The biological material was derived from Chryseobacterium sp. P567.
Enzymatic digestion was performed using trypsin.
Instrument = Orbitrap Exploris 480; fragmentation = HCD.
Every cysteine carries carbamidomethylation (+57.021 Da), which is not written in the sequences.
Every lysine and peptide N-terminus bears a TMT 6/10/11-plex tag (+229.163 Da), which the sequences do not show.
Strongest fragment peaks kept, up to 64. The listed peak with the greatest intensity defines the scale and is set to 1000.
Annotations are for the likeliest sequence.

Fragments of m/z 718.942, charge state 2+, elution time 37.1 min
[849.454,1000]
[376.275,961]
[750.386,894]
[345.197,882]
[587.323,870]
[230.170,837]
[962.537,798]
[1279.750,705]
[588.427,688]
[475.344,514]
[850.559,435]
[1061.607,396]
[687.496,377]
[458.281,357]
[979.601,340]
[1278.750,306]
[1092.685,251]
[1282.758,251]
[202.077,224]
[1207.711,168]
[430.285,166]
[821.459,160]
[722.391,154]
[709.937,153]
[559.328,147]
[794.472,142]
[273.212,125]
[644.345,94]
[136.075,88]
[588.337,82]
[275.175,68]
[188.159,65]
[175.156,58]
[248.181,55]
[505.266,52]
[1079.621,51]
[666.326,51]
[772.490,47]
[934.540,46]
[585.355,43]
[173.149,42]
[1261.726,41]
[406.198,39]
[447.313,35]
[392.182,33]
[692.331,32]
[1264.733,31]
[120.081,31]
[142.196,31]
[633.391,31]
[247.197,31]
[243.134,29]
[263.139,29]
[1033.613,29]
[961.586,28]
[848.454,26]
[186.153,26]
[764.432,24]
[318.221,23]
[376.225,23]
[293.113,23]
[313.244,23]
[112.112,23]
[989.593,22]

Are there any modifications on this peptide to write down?
None to report.

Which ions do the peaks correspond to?
y1+ at 376.275 | y2+ at 475.344 | y3+ at 588.427 | y4+ at 687.496 | y5+ at 850.559 | y6+ at 979.601 | y7+ at 1092.685 | b1+ at 345.197 | b2+ at 458.281 | b3+ at 587.323 | b4+ at 750.386 | b5+ at 849.454 | b6+ at 962.537 | b7+ at 1061.607 | y6-H2O+ at 961.586 | a2+ at 430.285 | a3+ at 559.328 | a4+ at 722.391 | a5+ at 821.459 | a6+ at 934.540 | a7+ at 1033.613 | p-H2O++ at 709.937 | int IE at 243.134 | int YV at 263.139 | int EY at 293.113 | int YVL at 376.225 | int EYV at 392.182 | int IEY at 406.198 | int IEYV at 505.266 | immonium Y at 136.075 | cleaved tag at 230.170

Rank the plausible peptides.
DIEYVLVK (confident)

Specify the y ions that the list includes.
y1, y2, y3, y4, y5, y6 and y7.

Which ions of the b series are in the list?
b1, b2, b3, b4, b5, b6 and b7.

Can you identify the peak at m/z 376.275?
The identity of the m/z 376.275 peak is y1+: the last residue (K), charge 1+.